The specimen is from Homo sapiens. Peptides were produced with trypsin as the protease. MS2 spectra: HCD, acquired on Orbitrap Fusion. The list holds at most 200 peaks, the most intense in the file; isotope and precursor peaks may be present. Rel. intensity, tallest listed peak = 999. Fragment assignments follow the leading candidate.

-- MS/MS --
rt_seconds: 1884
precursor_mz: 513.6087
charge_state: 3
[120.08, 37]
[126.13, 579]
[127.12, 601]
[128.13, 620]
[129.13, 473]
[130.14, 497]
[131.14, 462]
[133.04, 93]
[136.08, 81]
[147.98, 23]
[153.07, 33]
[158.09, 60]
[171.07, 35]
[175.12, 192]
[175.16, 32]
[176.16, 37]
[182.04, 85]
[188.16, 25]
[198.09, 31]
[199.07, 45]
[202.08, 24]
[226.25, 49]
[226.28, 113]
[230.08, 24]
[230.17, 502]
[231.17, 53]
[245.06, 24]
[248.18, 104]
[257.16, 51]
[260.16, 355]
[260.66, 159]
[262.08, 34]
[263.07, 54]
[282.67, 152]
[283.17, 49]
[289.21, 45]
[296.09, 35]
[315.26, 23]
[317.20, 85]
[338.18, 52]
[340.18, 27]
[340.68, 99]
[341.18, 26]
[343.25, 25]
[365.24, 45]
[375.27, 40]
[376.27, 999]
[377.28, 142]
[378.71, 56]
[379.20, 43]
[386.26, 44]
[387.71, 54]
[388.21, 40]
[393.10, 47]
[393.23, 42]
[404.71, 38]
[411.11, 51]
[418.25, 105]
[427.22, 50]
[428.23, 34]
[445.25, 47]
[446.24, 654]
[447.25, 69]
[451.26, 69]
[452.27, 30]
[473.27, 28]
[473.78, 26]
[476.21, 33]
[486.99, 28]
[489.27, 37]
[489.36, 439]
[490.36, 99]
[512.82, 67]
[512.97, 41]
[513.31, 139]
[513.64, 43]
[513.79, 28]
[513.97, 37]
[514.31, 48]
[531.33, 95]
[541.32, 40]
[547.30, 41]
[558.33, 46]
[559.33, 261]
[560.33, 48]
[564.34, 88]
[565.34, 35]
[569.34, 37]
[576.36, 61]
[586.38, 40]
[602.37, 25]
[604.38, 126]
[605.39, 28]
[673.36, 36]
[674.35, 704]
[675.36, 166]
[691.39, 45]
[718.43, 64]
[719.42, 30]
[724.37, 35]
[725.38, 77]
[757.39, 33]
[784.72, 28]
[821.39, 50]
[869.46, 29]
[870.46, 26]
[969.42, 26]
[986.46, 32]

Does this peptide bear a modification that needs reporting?
Yes, this peptide has a TMT 6/10/11-plex tag on the N-terminus, oxidation on M5 and a TMT 6/10/11-plex tag on K9.

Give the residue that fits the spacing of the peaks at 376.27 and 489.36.
Here the gap is 113.09, a match for leucine or isoleucine (L/I) with its residue mass of 113.08.

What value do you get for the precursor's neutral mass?
From (m/z − 1.00728) × 3 we get 1537.804 Da.

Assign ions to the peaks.
- 126.13: tag reporter
- 127.12: tag reporter
- 128.13: tag reporter
- 129.13: tag reporter
- 130.14: tag reporter
- 131.14: tag reporter
- 202.08: int(ND-CO)
- 230.08: int(ND)
- 230.17: whole tag
- 231.17: whole tag iso1
- 262.08: int(M[+15.9949]N)
- 263.07: int(DM[+15.9949])
- 289.21: a1
- 317.20: b1
- 376.27: y1
- 377.28: y1 iso1
- 418.25: a2
- 428.23: b2-H2O
- 446.24: b2
- 447.25: b2 iso1
- 489.36: y2
- 490.36: y2 iso1
- 531.33: a3
- 541.32: b3-H2O
- 547.30: y7(2+)
- 559.33: b3
- 560.33: b3 iso1
- 586.38: y3-H2O
- 604.38: y3
- 605.39: y3 iso1
- 674.35: b4
- 675.36: b4 iso1
- 718.43: y4
- 757.39: b5-CH4SO
- 821.39: b5
- 986.46: b7-CH4SO

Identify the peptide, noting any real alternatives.
[+229.1629]-SEIDM[+15.9949]NDIK[+229.1629] 0.99

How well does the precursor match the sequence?
theoretical_mz=513.6094; error=-1.4 ppm.

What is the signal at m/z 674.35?
The peak at m/z 674.35 is assigned to b4, which represents the first 4 residues (SEID), charge 1+.